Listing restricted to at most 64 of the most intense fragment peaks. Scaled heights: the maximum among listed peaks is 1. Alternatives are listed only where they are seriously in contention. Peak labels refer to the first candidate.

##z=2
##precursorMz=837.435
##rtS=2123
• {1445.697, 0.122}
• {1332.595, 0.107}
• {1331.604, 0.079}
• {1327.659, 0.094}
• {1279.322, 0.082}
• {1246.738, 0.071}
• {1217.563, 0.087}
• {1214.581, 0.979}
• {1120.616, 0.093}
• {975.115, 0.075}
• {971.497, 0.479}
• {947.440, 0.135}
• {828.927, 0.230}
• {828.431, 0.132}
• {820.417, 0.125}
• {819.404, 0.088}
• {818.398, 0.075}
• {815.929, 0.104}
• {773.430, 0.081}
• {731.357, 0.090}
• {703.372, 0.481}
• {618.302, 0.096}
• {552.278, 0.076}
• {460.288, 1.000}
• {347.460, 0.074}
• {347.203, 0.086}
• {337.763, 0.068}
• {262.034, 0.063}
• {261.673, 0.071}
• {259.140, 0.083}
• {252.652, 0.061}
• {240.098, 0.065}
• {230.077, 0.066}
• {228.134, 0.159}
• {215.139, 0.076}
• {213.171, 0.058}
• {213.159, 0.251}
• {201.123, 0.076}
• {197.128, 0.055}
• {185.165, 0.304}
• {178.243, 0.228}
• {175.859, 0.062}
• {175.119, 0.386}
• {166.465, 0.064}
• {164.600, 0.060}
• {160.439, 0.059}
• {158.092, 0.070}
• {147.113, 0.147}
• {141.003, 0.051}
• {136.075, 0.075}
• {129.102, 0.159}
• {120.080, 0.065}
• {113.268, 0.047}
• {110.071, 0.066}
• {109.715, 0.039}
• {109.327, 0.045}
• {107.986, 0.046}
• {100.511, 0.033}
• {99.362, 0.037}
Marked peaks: 460.29 (y4) | 1214.58 (b11) | 703.37 (y7) | 971.50 (b8) | 175.12 (y1) | 185.17 (a2) | 213.16 (b2) | 828.93 (p-NH3 2+) | 228.13 (int LN) | 947.44 (y9) | 828.43 (p-H2O 2+) | 1327.66 (b12) | 731.36 (y13 2+) | 1217.56 (y11-NH3) | 347.20 (y3) | 259.14 (y2-NH3) | 1331.60 (y12-NH3) | 552.28 (y10 2+) | 818.40 (y8) | 158.09 (y1-NH3)
Rank 1: LVLNMREDAGDLATR 0.99
Modifications: none
Elemental formula: C69H120N22O24S
Matched intensity: 63%
Cleavages seen: 8 of 14
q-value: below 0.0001
Stretches of unproven order: L1-V2, L3-M5, A9-D11, A13-T14

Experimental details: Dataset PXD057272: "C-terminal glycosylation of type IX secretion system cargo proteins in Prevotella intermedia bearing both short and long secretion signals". The sample derives from Prevotella intermedia ATCC 25611 = DSM 20706. Recorded for this sample: strain: ATCC 25611; medium: brain-heart infusion and tryptic soy broth with hemin, vitamin K and cysteine; time: 24 h growth. Digest: trypsin. Data were collected on Orbitrap Fusion Lumos.